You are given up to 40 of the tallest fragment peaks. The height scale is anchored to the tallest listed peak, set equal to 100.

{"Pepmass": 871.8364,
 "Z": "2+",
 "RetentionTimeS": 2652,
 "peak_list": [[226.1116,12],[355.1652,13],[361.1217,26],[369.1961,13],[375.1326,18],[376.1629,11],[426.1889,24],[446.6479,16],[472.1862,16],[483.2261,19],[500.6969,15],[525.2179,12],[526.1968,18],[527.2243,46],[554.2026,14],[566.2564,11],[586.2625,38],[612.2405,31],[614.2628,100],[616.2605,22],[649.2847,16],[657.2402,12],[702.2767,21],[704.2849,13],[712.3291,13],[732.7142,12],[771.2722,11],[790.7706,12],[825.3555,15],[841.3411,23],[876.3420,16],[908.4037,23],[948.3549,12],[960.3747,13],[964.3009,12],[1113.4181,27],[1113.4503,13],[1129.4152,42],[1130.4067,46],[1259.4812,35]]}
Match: DAAPAGMPGGM[+15.9949]GGMGGMDF (likely, 80%); alternatively DAAPAGMPGGMGGM[+15.9949]GGMDF (long shot, 5%)
Taxon: Brucella abortus
Labelled peaks for the first candidate:
| m/z | ion |
|---|---|
| 355.17 | b4 |
| 361.12 | int. GGMD |
| 483.23 | b6 |
| 526.20 | y5 |
| 614.26 | b7 |
| 657.24 | y6 |
| 771.27 | y8 |
| 825.36 | b10 |
| 1129.42 | y12 |

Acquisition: Species sampled: Brucella abortus. The peptides result from digestion with trypsin. The mass spectrometer used for acquisition was timsTOF Pro.